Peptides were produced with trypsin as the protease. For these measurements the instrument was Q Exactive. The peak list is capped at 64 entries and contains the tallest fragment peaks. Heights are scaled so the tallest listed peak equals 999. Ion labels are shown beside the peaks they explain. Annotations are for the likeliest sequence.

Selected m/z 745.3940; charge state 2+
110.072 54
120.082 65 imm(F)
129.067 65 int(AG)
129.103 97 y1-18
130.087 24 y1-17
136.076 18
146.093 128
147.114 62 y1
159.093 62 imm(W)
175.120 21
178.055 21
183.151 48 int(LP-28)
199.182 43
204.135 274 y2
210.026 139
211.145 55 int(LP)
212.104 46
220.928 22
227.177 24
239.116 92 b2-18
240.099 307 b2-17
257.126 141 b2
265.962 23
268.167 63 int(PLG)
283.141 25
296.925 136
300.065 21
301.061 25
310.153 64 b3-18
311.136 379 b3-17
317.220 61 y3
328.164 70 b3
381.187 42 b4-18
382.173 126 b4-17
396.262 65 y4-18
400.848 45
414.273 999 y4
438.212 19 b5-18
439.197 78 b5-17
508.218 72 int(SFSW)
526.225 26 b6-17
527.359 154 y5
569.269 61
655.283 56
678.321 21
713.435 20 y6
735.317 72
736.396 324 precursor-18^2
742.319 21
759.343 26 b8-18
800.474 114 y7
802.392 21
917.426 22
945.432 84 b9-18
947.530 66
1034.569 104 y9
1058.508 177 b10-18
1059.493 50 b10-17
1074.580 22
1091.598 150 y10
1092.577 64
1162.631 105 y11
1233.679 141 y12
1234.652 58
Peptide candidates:
1. QQAAGSFSWLPLGK, 99%
Chemical formula: C69H104N18O19 | Calculated monoisotopic mass: 1488.7725 Da | Precursor mass error: +0.6 ppm | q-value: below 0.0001 | Residues the ladder does not order: S6-F7